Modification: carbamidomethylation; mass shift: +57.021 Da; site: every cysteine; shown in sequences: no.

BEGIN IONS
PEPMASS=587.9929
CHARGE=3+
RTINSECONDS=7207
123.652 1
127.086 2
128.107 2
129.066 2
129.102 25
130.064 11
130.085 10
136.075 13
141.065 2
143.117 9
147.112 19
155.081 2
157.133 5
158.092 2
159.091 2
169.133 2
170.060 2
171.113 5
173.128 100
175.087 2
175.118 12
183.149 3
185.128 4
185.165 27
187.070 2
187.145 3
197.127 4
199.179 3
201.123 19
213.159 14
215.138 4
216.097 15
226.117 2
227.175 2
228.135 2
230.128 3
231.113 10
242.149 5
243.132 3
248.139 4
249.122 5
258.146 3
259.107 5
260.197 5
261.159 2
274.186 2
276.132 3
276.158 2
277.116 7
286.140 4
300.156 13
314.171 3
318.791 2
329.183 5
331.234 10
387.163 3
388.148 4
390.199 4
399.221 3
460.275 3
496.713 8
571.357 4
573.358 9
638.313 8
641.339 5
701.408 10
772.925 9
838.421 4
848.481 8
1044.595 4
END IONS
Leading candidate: SIQFELDDKILEALK
Est. probability: 99%
Elemental formula: C80H132N18O26
Explained intensity: 42%
Backbone bonds with an ion: 8 of 14
Observed mass: 1760.957 Da
Order not fixed by the main ion series: S1-I2, F4-L6, D7-I10
Peak labels:
mz,ion
129.102,y1-H2O
130.085,y1-NH3
147.112,y1
173.128,a2
201.123,b2
260.197,y2
314.171,internal LEA
329.183,b3
331.234,y3
390.199,internal FEL
460.275,y4
573.358,y5
1044.595,y9

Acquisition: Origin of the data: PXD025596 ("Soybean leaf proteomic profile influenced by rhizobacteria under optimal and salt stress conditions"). Sample origin: Glycine max. Sample conditions: material: leaf; setting: growth chamber, vermiculite; time: 28 days after planting. The proteins underwent trypsin digestion. What were the spectra measured on? Q Exactive HF.